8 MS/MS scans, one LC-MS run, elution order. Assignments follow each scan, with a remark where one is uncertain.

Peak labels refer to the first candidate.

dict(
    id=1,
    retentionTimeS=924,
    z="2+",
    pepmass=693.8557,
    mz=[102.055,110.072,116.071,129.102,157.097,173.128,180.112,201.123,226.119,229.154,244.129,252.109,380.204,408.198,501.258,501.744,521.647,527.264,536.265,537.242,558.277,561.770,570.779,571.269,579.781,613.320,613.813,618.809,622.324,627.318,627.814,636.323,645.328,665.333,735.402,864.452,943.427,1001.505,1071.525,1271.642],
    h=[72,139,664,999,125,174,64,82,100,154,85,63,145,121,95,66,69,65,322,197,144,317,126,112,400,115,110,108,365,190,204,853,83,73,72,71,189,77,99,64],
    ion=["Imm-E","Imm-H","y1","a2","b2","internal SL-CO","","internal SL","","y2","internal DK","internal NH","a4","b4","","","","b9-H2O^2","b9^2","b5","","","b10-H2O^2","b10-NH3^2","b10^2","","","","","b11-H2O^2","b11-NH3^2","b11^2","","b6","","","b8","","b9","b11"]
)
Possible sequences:
* GVNHEKYDKSLP | near certain
Theoretical neutral mass: 1385.6939 Da

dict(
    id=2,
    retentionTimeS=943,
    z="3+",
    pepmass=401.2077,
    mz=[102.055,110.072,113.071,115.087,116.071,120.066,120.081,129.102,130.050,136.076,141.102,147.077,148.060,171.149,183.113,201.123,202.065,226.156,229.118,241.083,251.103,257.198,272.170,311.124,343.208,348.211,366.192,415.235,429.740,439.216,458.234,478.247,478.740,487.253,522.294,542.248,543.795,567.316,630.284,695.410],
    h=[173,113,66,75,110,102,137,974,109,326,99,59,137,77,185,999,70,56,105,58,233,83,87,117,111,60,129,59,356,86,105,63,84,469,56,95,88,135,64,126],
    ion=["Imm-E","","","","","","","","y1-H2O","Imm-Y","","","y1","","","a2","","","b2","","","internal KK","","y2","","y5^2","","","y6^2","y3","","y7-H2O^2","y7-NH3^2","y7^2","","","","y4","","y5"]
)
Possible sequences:
* VEDYKKKYE | near certain
Theoretical neutral mass: 1200.6027 Da

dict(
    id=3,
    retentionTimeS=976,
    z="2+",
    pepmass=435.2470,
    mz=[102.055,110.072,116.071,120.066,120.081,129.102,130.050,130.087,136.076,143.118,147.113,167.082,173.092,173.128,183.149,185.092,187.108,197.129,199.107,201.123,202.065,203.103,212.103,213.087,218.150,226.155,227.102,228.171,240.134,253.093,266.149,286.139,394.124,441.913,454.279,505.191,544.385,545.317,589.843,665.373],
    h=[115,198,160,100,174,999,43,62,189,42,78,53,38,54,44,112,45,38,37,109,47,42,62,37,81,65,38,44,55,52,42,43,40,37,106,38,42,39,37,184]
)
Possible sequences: no reliable match

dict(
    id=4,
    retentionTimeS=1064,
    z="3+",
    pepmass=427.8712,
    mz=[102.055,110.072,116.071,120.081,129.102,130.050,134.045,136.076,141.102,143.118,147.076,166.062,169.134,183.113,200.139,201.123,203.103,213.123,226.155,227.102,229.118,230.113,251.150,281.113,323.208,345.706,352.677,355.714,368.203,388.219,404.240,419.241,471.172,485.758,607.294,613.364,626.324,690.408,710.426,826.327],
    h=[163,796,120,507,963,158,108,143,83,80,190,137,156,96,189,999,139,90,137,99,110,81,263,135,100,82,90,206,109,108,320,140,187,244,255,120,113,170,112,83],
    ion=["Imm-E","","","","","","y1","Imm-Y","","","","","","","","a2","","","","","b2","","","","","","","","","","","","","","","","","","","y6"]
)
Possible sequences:
* IDKVDEERYD | toss-up

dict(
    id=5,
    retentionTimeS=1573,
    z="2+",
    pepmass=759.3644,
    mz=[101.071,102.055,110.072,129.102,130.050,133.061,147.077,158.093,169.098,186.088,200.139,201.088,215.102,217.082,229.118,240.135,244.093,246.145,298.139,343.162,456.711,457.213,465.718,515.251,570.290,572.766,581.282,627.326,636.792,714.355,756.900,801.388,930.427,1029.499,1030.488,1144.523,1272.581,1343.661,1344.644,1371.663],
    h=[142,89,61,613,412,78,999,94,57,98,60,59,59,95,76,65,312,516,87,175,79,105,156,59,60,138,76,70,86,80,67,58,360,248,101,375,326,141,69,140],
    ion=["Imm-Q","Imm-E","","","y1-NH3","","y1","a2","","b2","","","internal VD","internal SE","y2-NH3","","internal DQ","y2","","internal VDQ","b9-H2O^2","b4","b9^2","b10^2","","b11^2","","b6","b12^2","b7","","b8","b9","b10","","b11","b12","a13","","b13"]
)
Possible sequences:
* NADRLGSSEVDQVQ | near certain
Theoretical neutral mass: 1516.7118 Da

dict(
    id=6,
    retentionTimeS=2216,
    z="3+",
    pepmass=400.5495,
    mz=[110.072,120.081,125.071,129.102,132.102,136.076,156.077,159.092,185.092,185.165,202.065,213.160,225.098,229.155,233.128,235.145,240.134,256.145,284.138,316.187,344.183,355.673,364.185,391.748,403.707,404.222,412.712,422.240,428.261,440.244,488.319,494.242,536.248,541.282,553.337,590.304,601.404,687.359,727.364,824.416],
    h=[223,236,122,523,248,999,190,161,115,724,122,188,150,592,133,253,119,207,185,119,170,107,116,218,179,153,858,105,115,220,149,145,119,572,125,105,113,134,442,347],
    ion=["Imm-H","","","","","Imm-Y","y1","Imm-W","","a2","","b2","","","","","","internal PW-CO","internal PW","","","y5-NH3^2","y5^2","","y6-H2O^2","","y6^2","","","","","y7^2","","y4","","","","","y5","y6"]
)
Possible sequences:
* IVYPWTQRH | near certain
Theoretical neutral mass: 1198.6247 Da

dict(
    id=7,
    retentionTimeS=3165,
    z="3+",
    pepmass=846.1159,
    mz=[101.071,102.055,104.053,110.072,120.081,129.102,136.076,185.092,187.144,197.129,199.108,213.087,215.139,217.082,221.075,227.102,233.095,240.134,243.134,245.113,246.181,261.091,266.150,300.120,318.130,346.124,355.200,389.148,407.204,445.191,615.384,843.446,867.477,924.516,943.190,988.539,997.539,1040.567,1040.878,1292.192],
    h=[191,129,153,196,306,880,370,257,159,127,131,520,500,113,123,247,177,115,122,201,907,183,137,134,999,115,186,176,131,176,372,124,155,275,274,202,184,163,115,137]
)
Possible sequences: not identified

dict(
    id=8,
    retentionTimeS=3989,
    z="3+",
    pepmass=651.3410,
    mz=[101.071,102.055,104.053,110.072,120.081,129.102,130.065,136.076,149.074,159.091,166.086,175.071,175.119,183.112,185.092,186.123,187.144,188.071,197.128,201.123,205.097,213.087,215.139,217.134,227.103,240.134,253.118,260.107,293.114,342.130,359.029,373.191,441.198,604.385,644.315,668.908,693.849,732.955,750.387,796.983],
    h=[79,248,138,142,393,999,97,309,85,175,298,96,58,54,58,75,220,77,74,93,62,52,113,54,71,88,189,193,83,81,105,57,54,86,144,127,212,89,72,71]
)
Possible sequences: no peptide assigned

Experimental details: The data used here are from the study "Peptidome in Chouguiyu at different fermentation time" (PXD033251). In terms of species, the sample is from Siniperca chuatsi. Sample details: material: fermented fish (Chouguiyu); treatment: spontaneous fermentation; time: 8 days fermentation; extract: peptide extract (0.01 M HCl, ethanol deproteinised). No protease digestion was performed before the peptides were measured. Acquisition details: instrument Q Exactive HF, fragmentation HCD.